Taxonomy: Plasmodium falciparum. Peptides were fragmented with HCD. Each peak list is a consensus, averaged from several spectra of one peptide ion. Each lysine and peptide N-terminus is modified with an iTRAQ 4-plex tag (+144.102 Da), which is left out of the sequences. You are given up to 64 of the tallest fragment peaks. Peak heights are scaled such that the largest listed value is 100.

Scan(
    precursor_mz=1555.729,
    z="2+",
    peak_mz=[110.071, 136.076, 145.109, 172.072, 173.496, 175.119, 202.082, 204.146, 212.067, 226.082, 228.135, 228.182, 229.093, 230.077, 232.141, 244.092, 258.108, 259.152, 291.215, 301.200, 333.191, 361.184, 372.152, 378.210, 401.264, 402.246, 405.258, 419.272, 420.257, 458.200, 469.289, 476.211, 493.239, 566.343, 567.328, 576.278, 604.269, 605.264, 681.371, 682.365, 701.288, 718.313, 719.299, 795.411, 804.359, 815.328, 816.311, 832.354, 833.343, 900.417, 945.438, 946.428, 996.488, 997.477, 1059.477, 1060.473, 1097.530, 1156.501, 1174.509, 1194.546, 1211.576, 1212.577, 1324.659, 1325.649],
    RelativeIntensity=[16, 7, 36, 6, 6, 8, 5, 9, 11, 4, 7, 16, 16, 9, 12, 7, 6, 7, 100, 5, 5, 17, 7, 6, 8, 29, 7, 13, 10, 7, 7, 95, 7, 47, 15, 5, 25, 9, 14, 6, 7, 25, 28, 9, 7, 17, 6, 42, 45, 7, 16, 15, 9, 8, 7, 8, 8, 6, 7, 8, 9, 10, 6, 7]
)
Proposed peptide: SEDQNNINNEQENILNTSNNDFQK
Match confidence: 99%
Theoretical neutral mass: 3109.4428 Da; Order not shown by the fragments: N9-I14, S18-N19
Peak annotations: {"y(1)": 291.215, "b(3)": 476.211, "y(3)": 566.343, "b(6)": 832.354, "whole tag": 145.109, "y(2)-NH3": 402.246, "b(5)": 718.313, "b(4)": 604.269, "b(6)-NH3": 815.328, "b(2)": 361.184, "internal NN": 229.093, "b(7)": 945.438, "b(7) isotope": 946.428, "y(4)": 681.371, "y(2)": 419.272, "b(1)": 232.141, "y(9) isotope": 1212.577, "b(4) isotope": 605.264, "y(5)": 795.411, "y(9)": 1211.576, "a(1)": 204.146, "y(7)": 996.488, "internal ND": 230.077, "y(8)": 1097.530, "y(2)-H2O": 401.264, "y(9)-NH3": 1194.546, "b(8) isotope": 1060.473, "y(7) isotope": 997.477, "b(3)-H2O": 458.200, "a(6)": 804.359, "y(10) isotope": 1325.649, "internal NI": 228.135, "b(5)-NH3": 701.288, "internal DQ": 244.092, "b(8)": 1059.477, "internal NEQ": 372.152, "b(9)-NH3": 1156.501, "y(10)": 1324.659, "internal EQ": 258.108, "y(4) isotope": 682.365, "a(2)": 333.191, "internal SN": 202.082, "a(4)": 576.278}